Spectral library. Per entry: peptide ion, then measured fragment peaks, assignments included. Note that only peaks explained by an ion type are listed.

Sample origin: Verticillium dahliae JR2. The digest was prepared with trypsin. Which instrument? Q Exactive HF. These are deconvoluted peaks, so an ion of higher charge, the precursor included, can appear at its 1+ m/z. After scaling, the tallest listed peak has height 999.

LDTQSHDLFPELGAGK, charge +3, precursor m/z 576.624
120.0811 476 F immonium
129.1024 151 y1-18
130.0869 42 y1-17
147.1127 79 y1
186.1248 49 y2-18
199.1092 51 internal PE-28
201.1235 227 a2
204.1341 155 y2
225.0995 41 internal SH
227.1032 96 internal PE
229.1189 153 b2
230.1154 43 internal TQ
253.0947 52 internal HD
275.1707 72 y3
332.1931 216 y4
445.2782 245 y5
574.3235 102 y6
671.3723 999 y7
682.3166 65 b6
750.3822 57 y14(2+)
779.3289 88 b7-18
797.3421 218 b7
818.4414 127 y8
882.4312 70 a8
910.4261 236 b8
1046.5463 46 y10
1057.4940 41 b9
1183.6097 48 y11
1270.6451 52 y12
1614.7734 161 y15
Match probability: 99%

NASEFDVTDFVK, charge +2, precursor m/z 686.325
120.0812 316 F immonium
129.1023 93 y1-18
130.0865 81 y1-17
141.0661 289 internal AS-18
147.1122 162 y1
158.0926 999 a2
159.0767 88 internal AS
169.0610 118 b2-17
173.1278 81 internal VT-28
186.0875 752 b2
189.0869 98 internal SE-28
201.1233 134 internal VT
217.0822 180 internal SE
246.1817 120 y2
255.1083 187 b3-18
256.0927 373 b3-17
263.1027 46 internal FD
273.1187 77 b3
364.1509 103 internal SEF
384.1508 47 b4-18
393.2486 213 y3
463.2167 75 internal FDVT
508.2791 141 y4
609.3260 331 y5
708.3945 205 y6
823.4191 320 y7
970.4858 513 y8
1099.5327 187 y9
1186.5637 551 y10
Match probability: 99%

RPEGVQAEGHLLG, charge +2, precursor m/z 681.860
110.0716 402 H immonium
167.0928 93 internal GH-28
189.1234 13 y2
195.0875 25 internal GH
199.1806 47 internal LL-28
223.1547 10 internal HL-28
227.1759 40 internal LL
251.1500 36 internal HL
254.1599 35 b2
308.1711 35 internal GHL
383.2027 14 b3
496.2893 12 y5
522.7487 27 b10-17(2+)
667.3494 31 b6
738.3863 32 b7
867.4293 115 b8
896.4602 12 a9
907.4296 19 b9-17
924.4532 434 b9
1033.5177 578 a10
1061.5120 999 b10
1146.6006 106 a11
1174.5959 303 b11
1287.6786 85 b12
1362.7147 175 precursor
Match probability: 99%